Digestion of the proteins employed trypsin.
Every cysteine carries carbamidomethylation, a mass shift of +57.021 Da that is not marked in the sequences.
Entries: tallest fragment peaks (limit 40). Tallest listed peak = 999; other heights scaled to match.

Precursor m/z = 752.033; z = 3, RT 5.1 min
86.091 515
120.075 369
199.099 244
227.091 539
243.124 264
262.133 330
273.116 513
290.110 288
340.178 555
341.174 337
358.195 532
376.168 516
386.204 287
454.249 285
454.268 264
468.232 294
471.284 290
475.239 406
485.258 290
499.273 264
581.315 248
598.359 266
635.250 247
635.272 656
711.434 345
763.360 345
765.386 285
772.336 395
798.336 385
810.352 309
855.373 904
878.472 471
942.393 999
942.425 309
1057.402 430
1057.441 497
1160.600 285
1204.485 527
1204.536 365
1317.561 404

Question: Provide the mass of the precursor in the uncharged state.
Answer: The neutral mass is 2253.077 Da, from (m/z − 1.00728) × 3.

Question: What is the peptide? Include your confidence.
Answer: GTNLIVLPELFDSGYCVNDK - confident, 99%

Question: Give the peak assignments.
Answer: 942.393 is y8+, 855.373 is y7+, 635.272 is y5+, 1204.485 is y10+, 273.116 is b3+, 1057.441 is y9+, 475.239 is y4+, 1317.561 is y11+, 772.336 is y13++, 798.336 is y6+, 711.434 is b7+, 262.133 is y2+, 386.204 is b4+, 598.359 is b6+, 581.315 is b6-NH3+

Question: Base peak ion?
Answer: m/z 942.393 = y8+; the last 8 residues (SGYCVNDK), charge 1+.